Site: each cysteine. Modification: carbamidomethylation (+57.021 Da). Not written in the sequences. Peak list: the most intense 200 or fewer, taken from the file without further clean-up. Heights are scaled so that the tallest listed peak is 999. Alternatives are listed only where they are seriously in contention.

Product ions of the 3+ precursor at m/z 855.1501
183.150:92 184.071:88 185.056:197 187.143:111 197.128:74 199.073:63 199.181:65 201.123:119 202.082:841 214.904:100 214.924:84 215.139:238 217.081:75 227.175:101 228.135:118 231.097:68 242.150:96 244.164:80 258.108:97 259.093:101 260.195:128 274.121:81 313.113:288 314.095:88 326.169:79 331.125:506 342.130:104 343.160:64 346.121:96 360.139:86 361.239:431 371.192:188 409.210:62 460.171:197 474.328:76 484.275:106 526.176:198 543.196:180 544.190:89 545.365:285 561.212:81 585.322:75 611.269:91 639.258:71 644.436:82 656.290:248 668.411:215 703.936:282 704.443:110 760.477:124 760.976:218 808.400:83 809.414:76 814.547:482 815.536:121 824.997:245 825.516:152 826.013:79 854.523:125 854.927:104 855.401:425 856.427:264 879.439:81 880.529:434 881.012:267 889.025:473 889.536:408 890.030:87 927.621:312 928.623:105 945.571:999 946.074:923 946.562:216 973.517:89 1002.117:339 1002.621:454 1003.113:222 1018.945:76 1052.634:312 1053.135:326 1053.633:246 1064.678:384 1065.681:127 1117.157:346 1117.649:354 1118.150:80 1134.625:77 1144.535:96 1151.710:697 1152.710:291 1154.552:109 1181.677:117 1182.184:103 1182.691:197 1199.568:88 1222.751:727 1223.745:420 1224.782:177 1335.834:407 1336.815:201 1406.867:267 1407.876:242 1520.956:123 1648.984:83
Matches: {"NSEETLLQELALASHLGLVAITIK": "firm"}
Elemental formula: C114H195N29O37 | Monoisotopic mass: 2562.4269 Da | Precursor mass error: +0.6 ppm | Intensity explained: 78% | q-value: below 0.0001 | Order not shown by the fragments: N1-S2, G17-L18, I23-K24
Fragment assignments: y18++ (945.571), y18++ 13C (946.074), b2 (202.082), y12 (1222.751), y11 (1151.710), b3 (331.125), y8 (814.547), y17++ (889.025), y19++ 13C (1002.621), y17-NH3++ (880.529), y3 (361.239), y12 13C (1223.745), y13 (1335.834), y10 (1064.678), y21++ 13C (1117.649), y21++ (1117.157), y19++ (1002.117), y20++ 13C (1053.135), y9 (927.621), y20++ (1052.634), y11 13C (1152.710), b3-H2O (313.113), y5 (545.365), y14++ (703.936), y14 (1406.867), b6-H2O (656.290), y20++ 13C2 (1053.633), y16++ (824.997), y14 13C (1407.876), internal-TL (215.139), y19++ 13C2 (1003.113), y15++ 13C (760.976), y13++ (668.411), b2-NH3 (185.056), b4 (460.171), y22++ 13C2 (1182.691), internal-LQE (371.192), b5-H2O (543.196), y2 (260.195), y10 13C (1065.681), y15++ (760.477), y22++ (1181.677), internal-TL-CO (187.143), y14++ 13C (704.443), internal-LLQE (484.275), y9 13C (928.623), internal-EET-H2O (342.130), y22++ 13C (1182.184), internal-EE (259.093), internal-LL (227.175), internal-QE (258.108), internal-LQ (242.150), internal-SEE (346.121), b5-NH3 (544.190), b3-NH3 (314.095), b2-H2O (184.071), internal-EET (360.139), y16 (1648.984), y6 (644.436), b5 (561.212), y21++ 13C2 (1118.150), y4 (474.328), internal-SE (217.081), internal-TL-H2O (197.128), internal-ET (231.097), internal-LL-CO (199.181)

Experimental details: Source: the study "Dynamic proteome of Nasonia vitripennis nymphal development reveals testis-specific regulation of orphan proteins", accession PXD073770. This one is from Nasonia vitripennis. Protease used: trypsin. Data acquired on Q Exactive HF.